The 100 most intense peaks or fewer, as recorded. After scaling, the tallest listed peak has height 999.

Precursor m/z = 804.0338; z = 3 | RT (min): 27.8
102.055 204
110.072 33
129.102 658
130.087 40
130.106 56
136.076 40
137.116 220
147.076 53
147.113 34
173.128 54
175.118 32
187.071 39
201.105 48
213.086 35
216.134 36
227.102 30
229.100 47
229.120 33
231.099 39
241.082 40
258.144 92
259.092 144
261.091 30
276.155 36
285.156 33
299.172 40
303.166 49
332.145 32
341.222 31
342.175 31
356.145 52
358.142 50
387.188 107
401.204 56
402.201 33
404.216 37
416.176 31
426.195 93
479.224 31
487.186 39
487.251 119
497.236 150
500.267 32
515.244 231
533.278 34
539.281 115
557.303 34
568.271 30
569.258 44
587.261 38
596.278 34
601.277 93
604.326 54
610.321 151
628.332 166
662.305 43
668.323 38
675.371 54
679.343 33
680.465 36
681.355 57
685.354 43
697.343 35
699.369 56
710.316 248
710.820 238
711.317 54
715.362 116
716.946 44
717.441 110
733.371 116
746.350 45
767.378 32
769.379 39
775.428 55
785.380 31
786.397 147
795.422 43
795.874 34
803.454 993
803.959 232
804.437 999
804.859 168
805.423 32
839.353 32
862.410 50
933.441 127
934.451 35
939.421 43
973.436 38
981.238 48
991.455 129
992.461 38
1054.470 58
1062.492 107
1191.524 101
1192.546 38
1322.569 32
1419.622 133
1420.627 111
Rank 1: SSKTETVEEPMEEEEAAKEEK [very high, 99%]
PTMs: none
Molecular formula: C98H160N24O44S
Calculated mass: 2409.0741 Da
Precursor mass error: +2.3 ppm
Bonds covered: 14 of 20
From protein: Endoplasmin (HSP90B1, P14625)
Protein's organism: Homo sapiens
Order not shown by the fragments: S1-K3, T6-V7, A17-E19
Labelled peaks: 102.06: immonium E; 129.10: y1-H2O; 130.09: y1-NH3; 130.11: y1-H2O+i; 147.08: a2; 147.11: y1; 258.14: y2-H2O; 276.16: y2; 285.16: b3-H2O; 303.17: b3; 332.15: internal TET; 356.15: internal EEP; 358.14: internal EPM; 387.19: b4-NH3; 404.22: b4; 487.19: internal EEPM; 515.24: b5-H2O; 587.26: y10-H2O(2+); 596.28: y10(2+); 601.28: b11-H2O(2+); 604.33: y5; 675.37: y6; 710.32: y12(2+); 710.82: y12(2+)+i; 711.32: y12(2+)+2i; 715.36: b7-H2O; 733.37: b7; 786.40: y7-H2O; 839.35: y14(2+); 862.41: b8; 933.44: y8; 934.45: y8+i; 939.42: y16(2+); 973.44: b9-H2O; 991.46: b9; 992.46: b9+i; 1054.47: y18(2+); 1062.49: y9; 1191.52: y10; 1322.57: y11; 1419.62: y12; 1420.63: y12+i

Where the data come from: Sample from Homo sapiens. Recorded for this sample: material: cell lysate; method: SILAC, Q Exactive; silac pair: MCF-10A vs MCF-7. Fragmentation by HCD.